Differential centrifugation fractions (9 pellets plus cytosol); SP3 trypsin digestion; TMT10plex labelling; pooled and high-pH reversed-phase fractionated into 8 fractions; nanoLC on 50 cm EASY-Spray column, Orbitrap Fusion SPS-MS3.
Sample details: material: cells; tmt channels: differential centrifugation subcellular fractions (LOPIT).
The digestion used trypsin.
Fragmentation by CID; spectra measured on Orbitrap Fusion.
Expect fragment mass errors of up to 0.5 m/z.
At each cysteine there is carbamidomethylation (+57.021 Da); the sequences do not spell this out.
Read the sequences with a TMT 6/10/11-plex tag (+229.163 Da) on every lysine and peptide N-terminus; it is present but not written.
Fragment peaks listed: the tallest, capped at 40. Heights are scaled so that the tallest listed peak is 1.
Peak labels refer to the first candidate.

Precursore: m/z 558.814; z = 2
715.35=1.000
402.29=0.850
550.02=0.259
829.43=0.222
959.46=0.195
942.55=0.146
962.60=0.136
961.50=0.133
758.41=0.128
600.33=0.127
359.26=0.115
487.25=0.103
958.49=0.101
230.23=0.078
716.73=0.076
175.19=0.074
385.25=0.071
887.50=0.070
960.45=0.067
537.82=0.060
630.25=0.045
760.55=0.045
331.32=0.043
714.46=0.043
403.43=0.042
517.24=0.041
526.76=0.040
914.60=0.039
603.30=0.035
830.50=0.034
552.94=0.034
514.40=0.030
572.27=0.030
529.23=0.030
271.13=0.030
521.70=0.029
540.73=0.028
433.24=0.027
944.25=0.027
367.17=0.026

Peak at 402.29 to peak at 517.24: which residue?
Gap of 114.95 observed, consistent with residue mass 115.03 for aspartate (D).

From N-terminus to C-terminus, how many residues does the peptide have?
It contains 7 residues.

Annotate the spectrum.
[(175.19, "y1 +R"), (402.29, "y3 +NL"), (517.24, "y4 +D"), (758.41, "y6 +QI"), (359.26, "b1 +E"), (487.25, "b2 +Q"), (600.33, "b3 +I"), (715.35, "b4 +D"), (829.43, "b5 +N"), (942.55, "b6 +L"), (271.13, "y2-NH3"), (385.25, "y3-NH3"), (331.32, "a1"), (572.27, "a3"), (914.60, "a6"), (550.02, "precursor-H2O++"), (403.43, "y3 isotope"), (830.50, "b5 isotope")]

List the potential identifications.
EQIDNLR
Posterior probability: 0.99
Other contenders: none close